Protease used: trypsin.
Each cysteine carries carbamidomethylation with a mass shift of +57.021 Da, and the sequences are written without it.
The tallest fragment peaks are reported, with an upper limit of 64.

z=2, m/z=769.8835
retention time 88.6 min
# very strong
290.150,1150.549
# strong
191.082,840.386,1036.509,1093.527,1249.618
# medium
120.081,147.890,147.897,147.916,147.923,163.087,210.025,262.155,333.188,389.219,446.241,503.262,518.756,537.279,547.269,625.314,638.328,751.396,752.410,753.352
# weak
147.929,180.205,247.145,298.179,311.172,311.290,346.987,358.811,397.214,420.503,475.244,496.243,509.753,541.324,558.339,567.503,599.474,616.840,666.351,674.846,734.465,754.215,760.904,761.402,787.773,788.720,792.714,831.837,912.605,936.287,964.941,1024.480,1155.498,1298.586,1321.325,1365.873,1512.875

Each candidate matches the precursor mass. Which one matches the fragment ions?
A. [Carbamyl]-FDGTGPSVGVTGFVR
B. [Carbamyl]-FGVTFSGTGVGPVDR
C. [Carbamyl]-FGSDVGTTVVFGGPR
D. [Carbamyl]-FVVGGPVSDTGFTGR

D, i.e. [Carbamyl]-FVVGGPVSDTGFTGR.

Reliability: 0.90
Assignments: 1150.549 y12, 290.150 b2, 1036.509 y10, 1093.527 y11, 191.082 b1, 840.386 y8, 1249.618 y13, 389.219 b3, 163.087 a1, 446.241 b4, 518.756 y10^2, 638.328 y6, 625.314 y13^2, 333.188 y3, 753.352 y7, 547.269 y11^2, 262.155 a2, 120.081 F immonium, 503.262 b5, 537.279 y5, 311.172 internal VGGP, 674.846 y14^2, 509.753 y10-18^2